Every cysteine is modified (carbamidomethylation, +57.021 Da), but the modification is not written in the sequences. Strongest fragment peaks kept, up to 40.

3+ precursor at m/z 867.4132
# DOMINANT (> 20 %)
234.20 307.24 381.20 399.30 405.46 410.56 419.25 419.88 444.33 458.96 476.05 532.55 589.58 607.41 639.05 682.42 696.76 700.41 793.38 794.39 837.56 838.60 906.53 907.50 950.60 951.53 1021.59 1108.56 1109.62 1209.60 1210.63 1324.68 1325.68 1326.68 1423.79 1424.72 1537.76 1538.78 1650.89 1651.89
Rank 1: NFHTSIHILNVDTSDIGEYHCK [firm]
Mods: only the fixed ones | Precursor error: +2.0 ppm | Intensity explained: 88% | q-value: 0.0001 | Protein: Titin (TTN, Q8WZ42)
Peak labels: a2 at 234.20; y2 at 307.24; b3-H2O at 381.20; b3 at 399.30; b7^2+ at 419.25; y3 at 444.33; b8^2+ at 476.05; b9^2+ at 532.55; b10^2+ at 589.58; y4 at 607.41; b11^2+ at 639.05; b6-H2O at 682.42; b12^2+ at 696.76; b6 at 700.41; y6 at 793.38; y6 M+1 at 794.39; b7 at 837.56; b7 M+1 at 838.60; y7 at 906.53; y7 M+1 at 907.50; b8 at 950.60; y8 at 1021.59; y9 at 1108.56; y9 M+1 at 1109.62; y10 at 1209.60; y10 M+1 at 1210.63; y11 at 1324.68; y11 M+1 at 1325.68; y12 at 1423.79; y12 M+1 at 1424.72; y13 at 1537.76; y13 M+1 at 1538.78; y14 at 1650.89; y14 M+1 at 1651.89

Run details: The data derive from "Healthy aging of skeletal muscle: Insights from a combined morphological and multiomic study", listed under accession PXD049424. The sample was taken from Homo sapiens. The sample: material: skeletal muscle biopsy; clinical group: healthy (no neuromuscular disorder); extract: whole tissue protein lysate, tryptic digest. Digest: trypsin. Spectra were recorded on Orbitrap Fusion Lumos using HCD fragmentation. The fragment scans are low resolution (about ±0.5 m/z).